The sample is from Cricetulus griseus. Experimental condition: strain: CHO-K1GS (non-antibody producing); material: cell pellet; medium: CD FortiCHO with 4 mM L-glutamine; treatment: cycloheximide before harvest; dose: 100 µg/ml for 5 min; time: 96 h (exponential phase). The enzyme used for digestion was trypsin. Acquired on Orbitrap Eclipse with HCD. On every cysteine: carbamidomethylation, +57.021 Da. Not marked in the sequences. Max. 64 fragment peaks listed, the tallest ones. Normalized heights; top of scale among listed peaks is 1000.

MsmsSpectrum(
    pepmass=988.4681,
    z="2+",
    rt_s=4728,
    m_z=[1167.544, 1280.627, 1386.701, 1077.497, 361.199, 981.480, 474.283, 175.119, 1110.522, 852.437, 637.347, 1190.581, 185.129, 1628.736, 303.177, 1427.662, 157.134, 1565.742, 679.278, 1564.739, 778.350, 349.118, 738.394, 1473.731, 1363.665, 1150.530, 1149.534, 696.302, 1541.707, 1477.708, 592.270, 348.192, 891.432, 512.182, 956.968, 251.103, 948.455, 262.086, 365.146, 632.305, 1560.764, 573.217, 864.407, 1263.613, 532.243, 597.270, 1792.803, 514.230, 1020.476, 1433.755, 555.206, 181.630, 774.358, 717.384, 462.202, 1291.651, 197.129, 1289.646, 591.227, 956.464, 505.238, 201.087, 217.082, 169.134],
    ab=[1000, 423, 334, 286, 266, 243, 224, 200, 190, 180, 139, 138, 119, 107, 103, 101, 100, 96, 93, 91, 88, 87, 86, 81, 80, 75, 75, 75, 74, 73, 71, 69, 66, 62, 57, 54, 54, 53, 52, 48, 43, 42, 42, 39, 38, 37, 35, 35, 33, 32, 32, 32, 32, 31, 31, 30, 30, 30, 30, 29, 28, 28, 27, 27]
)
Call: ALYSNM[Oxidation]LGEENTYLWR
Confidence in the match: confident
Mods: oxidation on M6
Elemental formula: C88H130N22O28S
Calculated monoisotopic mass: 1974.9146 Da
Explained intensity: 72%
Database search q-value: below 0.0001
Observed mass: 1974.922 Da
Fragment assignments: 175.119 -> y_1+, 361.199 -> y_2+, 474.283 -> y_3+, 637.347 -> y_4+, 738.394 -> y_5+, 852.437 -> y_6+, 981.480 -> y_7+, 1110.522 -> y_8+, 1167.544 -> y_9+, 1280.627 -> y_10+, 1427.662 -> y_11+, 1541.707 -> y_12+, 1628.736 -> y_13+, 185.129 -> b_2+, 348.192 -> b_3+, 696.302 -> b_6+, 1149.534 -> y_9-H2O+, 1263.613 -> y_10-NH3+, 632.305 -> y_10-NH3++, 1363.665 -> y_11-CH4SO+, 1477.708 -> y_12-CH4SO+, 1564.739 -> y_13-CH4SO+, 532.243 -> b_5-NH3+, 679.278 -> b_6-NH3+, 157.134 -> a_2+, 956.464 -> prec-CH4SO++, 251.103 -> int YS, 262.086 -> int NM[Oxidation], 349.118 -> int SNM[Oxidation], 365.146 -> int YSN, 462.202 -> int SNM[Oxidation]L, 512.182 -> int YSNM[Oxidation], 956.968 -> prec-CH4SO++ isotope, 1150.530 -> y_9-H2O+ isotope, 1565.742 -> y_13-CH4SO+ isotope